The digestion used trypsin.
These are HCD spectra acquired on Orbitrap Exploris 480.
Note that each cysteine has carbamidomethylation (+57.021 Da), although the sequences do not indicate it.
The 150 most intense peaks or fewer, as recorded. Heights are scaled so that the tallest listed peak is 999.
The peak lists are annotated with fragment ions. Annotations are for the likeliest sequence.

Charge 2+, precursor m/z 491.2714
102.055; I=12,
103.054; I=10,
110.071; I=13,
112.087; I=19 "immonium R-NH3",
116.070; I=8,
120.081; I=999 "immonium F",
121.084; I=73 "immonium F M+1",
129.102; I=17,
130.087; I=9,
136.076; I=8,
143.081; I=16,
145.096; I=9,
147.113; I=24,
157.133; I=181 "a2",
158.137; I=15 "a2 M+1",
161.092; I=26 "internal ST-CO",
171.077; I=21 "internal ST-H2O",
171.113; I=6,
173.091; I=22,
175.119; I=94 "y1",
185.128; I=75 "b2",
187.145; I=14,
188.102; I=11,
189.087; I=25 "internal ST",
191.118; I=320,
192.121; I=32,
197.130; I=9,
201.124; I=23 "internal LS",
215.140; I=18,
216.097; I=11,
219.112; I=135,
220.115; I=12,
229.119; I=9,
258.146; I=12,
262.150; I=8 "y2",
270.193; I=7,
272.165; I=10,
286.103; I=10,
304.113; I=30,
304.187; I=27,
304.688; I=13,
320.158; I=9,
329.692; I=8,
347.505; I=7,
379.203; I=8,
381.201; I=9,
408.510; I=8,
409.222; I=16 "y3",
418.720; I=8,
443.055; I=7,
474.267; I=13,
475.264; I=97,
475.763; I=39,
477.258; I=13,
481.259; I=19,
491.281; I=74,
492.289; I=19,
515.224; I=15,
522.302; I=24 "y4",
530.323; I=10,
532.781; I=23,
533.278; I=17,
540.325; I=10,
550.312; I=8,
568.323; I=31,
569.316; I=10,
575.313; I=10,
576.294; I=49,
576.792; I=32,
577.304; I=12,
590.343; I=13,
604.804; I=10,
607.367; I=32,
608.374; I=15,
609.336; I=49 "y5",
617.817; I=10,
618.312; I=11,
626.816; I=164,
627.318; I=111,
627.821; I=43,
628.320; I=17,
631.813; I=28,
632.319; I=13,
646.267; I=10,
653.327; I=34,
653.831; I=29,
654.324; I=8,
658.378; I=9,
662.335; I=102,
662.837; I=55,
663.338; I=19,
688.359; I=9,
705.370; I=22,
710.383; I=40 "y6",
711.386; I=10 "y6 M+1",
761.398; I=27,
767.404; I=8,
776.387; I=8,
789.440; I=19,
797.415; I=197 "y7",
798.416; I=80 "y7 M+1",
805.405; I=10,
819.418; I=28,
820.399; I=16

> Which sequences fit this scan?
#1 ALSTSLFSR: firm, 99%